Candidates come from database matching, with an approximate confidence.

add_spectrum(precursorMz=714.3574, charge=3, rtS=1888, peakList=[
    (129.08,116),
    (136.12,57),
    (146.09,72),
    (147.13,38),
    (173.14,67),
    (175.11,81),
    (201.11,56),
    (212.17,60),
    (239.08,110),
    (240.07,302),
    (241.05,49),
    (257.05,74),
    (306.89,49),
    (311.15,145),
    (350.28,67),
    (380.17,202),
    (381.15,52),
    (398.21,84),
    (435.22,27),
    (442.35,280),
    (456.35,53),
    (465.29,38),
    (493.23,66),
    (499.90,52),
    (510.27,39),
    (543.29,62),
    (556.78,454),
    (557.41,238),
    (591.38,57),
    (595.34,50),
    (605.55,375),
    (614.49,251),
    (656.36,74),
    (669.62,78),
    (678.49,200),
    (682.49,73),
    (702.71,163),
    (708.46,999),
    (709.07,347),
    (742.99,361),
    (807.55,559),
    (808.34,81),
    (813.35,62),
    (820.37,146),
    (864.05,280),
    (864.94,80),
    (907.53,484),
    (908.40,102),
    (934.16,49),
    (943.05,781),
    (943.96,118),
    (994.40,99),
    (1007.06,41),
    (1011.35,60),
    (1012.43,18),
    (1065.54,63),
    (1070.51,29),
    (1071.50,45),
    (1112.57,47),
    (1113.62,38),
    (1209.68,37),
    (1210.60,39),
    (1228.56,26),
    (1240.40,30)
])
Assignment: QQASLEEQN[+0.9840]NDALSPAIRR
Confidence in the match: 0.80
Close rivals: QQASLEEQNN[+0.9840]DALSPAIRR (confidence 0.10)
Same sequence; the site is what is uncertain.
Neutral mass: 2140.050 Da
Fragment assignments under the best match: 129.08: b2^2+, 175.11: y1, 239.08: b2-H2O, 240.07: b2-NH3, 257.05: b2, 306.89: y5^2+, 311.15: b3-NH3, 350.28: y6^2+, 398.21: b4-NH3, 442.35: y8^2+, 499.90: y9^2+, 510.27: b5-H2O, 556.78: y10^2+, 595.34: y5-NH3, 605.55: y16^3+ or y11-H2O^2+, 614.49: y11^2+, 656.36: b12-H2O^2+, 678.49: y12^2+, 682.49: y6-NH3, 708.46: precursor-H2O^3+, 742.99: y13^2+, 807.55: y14^2+, 864.05: y15^2+, 907.53: y16^2+, 943.05: y17^2+, 1007.06: y18^2+, 1011.35: b9-H2O, 1112.57: y10, 1113.62: y10 13C, 1209.68: y11-H2O, 1210.60: y11-NH3

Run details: For digestion, trypsin was used. Spectra were acquired by HCD fragmentation; the instrument was Orbitrap Fusion. Fragment m/z values are accurate only to about 0.5.